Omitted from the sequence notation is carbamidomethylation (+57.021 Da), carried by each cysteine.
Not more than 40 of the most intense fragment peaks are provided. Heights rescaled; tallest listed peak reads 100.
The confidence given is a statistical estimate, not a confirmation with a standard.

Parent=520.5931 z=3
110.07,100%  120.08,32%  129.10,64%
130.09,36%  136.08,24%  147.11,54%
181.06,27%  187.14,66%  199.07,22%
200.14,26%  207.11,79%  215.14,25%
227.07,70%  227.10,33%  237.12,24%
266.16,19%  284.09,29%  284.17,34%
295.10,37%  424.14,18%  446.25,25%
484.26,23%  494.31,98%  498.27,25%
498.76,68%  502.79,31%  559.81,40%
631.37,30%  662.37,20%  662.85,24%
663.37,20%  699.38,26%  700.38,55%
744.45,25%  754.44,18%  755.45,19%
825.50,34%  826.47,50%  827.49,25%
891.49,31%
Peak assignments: H immonium = 110.07 | y4 = 494.31 | b2 = 227.07 | y1-H2O = 129.10 | y1 = 147.11 | y9²⁺ = 559.81 | y1-NH3 = 130.09 | y2 = 284.17 | y8²⁺ = 502.79 | y7 = 891.49 | y5 = 631.37 | b3 = 284.09 | y7-CH4SO = 827.49 | y7²⁺ = 446.25 | y6 = 744.45 | a2 = 199.07 | y2-H2O = 266.16 | b5-H2O = 424.14
What it could be:
1) [Gln->pyro-Glu]-QDGGTNLM[Oxidation]LHPLHK 0.99
Mods: cyclisation to pyroglutamate on the N-terminus and oxidation on M8
Calculated mass: 1558.7562 Da
Share of listed intensity explained: 50%
Bond coverage: 10 of 13
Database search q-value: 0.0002
Species: Saccharomyces cerevisiae
Measured neutral mass: 1558.757 Da

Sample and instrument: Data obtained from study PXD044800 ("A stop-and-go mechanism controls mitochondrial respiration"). The sample analysed here came from Saccharomyces cerevisiae. Sample conditions: material: mitochondria. Proteins were proteolysed with trypsin. The instrument in this experiment was Orbitrap Exploris 480.